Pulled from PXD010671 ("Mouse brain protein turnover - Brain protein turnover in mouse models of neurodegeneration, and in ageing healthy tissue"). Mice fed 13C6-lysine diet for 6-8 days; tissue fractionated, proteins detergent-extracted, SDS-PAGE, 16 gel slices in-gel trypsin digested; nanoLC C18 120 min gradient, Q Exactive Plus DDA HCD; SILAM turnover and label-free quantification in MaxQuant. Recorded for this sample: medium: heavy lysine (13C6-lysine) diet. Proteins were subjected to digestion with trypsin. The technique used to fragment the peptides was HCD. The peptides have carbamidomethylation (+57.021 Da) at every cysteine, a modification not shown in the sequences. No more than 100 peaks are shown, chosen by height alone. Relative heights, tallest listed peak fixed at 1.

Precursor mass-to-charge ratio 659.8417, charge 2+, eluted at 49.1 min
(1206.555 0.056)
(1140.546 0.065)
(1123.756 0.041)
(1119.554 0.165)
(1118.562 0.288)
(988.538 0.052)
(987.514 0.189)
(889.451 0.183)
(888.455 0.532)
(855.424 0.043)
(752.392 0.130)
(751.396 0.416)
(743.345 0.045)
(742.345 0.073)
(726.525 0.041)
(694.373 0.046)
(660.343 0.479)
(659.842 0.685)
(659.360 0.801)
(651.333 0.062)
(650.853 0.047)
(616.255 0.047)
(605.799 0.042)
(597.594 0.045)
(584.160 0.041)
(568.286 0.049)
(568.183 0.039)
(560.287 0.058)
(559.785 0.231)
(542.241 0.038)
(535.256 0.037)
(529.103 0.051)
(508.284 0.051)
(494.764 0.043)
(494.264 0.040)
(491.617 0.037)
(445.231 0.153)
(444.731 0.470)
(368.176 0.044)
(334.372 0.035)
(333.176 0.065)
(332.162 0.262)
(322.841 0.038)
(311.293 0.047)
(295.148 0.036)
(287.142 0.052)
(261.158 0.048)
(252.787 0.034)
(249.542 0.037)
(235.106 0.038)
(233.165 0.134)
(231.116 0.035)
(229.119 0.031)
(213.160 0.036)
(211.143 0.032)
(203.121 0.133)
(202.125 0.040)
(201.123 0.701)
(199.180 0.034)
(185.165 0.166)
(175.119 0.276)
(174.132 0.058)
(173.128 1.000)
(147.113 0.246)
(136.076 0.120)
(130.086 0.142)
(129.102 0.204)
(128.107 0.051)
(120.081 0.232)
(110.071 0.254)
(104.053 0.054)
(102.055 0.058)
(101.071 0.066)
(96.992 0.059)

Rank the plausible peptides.
TVMVHGFTLGEK
Confidence in the match: 0.99
Not ruled out: none

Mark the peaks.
[(102.06, "E immonium"), (104.05, "M immonium"), (110.07, "H immonium"), (120.08, "F immonium"), (129.10, "y1-H2O"), (130.09, "y1-NH3"), (147.11, "y1"), (173.13, "a2"), (174.13, "a2 isotope"), (201.12, "b2"), (202.13, "b2 isotope"), (203.12, "internal VM-CO"), (231.12, "internal VM"), (332.16, "b3"), (333.18, "y3"), (368.18, "internal MVH"), (444.73, "y8++"), (445.23, "y8++ isotope"), (494.26, "y9++"), (494.76, "y9++ isotope"), (559.79, "y10++"), (560.29, "y10++ isotope"), (568.29, "b5"), (651.33, "precursor-NH3++"), (659.84, "precursor++"), (660.34, "precursor++ isotope"), (694.37, "y6"), (751.40, "y7"), (752.39, "y7 isotope"), (888.46, "y8"), (889.45, "y8 isotope"), (987.51, "y9"), (1118.56, "y10")]

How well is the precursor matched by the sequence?
The computed m/z is 659.8448; the error is therefore -4.7 ppm.

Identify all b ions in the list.
b2, b3 and b5.

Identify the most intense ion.
The peak at m/z 173.128 is the ion a2, which here means the first 2 residues (TV), charge 1+, minus CO.